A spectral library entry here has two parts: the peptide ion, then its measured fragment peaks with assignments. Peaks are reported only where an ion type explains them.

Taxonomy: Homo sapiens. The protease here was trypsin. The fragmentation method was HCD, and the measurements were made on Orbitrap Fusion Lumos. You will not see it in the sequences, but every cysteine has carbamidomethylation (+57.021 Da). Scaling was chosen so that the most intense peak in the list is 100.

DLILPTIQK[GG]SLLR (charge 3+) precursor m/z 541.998
171.113 6 int PT-CO
175.119 8 y(1)
181.097 5 int PT-H2O
199.107 11 int PT
201.123 70 a(2)
229.118 35 b(2)
342.202 16 b(3)
488.319 12 y(4)
585.355 100 y(9)(2+)
641.898 24 y(10)(2+)
730.458 15 y(5)
858.515 25 y(6)
971.597 20 y(7)
1072.651 19 y(8)
1169.696 27 y(9)
P(correct): 99%